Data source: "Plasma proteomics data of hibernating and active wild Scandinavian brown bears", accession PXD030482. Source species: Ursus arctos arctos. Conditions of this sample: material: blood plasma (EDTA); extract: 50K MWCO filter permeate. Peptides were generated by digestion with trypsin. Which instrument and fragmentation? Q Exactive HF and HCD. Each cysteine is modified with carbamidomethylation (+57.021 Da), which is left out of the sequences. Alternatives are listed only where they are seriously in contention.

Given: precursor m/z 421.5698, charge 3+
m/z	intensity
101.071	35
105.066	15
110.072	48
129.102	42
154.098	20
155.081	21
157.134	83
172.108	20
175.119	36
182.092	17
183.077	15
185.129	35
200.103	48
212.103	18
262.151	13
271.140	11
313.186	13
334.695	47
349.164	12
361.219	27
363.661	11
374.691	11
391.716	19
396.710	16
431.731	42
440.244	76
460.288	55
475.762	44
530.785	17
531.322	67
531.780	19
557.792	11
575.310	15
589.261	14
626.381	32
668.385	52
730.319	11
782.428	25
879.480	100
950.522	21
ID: LAQAPNHAVVSR (firm, 99%)
Modifications: none
Molecular formula: C54H91N19O16
Monoisotopic mass: 1261.6891 Da
Explained intensity: 79%
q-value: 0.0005
Observed mass: 1261.688 Da
Cleavage: one end was not made by the enzyme
Explained peaks:
101.071	35	Q immonium
105.066	15	unknown
110.072	48	H immonium
129.102	42	unknown
154.098	20	unknown
155.081	21	unknown
157.134	83	a(2)
172.108	20	y(3)-H2O 2+
175.119	36	y(1)
182.092	17	unknown
183.077	15	unknown
185.129	35	b(2)
200.103	48	AQ internal
212.103	18	PN internal
262.151	13	y(2)
271.140	11	AQA internal
313.186	13	b(3)
334.695	47	y(6) 2+
349.164	12	PNH internal
361.219	27	y(3)
363.661	11	unknown
374.691	11	unknown
391.716	19	y(7) 2+
396.710	16	unknown
431.731	42	y(8)-NH3 2+
440.244	76	y(8) 2+
460.288	55	y(4)
475.762	44	y(9) 2+
530.785	17	y(10)-H2O 2+
531.322	67	y(5)
531.780	19	unknown
557.792	11	unknown
575.310	15	y(11) 2+
589.261	14	unknown
626.381	32	unknown
668.385	52	y(6)
730.319	11	unknown
782.428	25	y(7)
879.480	100	y(8)
950.522	21	y(9)